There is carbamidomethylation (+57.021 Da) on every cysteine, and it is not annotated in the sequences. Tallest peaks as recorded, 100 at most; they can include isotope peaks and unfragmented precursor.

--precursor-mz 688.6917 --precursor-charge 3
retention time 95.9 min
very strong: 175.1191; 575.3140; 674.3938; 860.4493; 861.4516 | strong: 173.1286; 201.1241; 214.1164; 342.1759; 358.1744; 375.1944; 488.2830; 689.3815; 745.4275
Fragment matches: 175.1191 y(1) +R, 375.1944 y(3) +AQ[+0.9840], 488.2830 y(4) +L, 575.3140 y(5) +S, 674.3938 y(6) +V, 745.4275 y(7) +A, 860.4493 y(8) +D, 214.1164 b(2) +VN, 342.1759 b(3) +Q, 358.1744 y(3)-NH3, 173.1286 int SL-CO, 201.1241 int SL, 861.4516 y(8)+i
Rank 1: VNQIGTLTETFDAVSLAQ[+0.9840]R (confident, 98%)
Mods: deamidation on Q18; Chemical formula: C89H146N24O32; Backbone bonds with an ion: 9 of 18; Protein match: Phosphopyruvate hydratase (eno, A0ACD4B373); Observed mass: 2063.053 Da; Order taken from the database: V1-N2, I4-F11, A17-Q18

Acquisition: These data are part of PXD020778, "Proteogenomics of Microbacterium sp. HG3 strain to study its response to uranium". Sample species: Microbacterium sp. Experimental condition: strain: HG3. Enzymatic digestion was performed using trypsin. For these measurements the instrument was Q Exactive HF.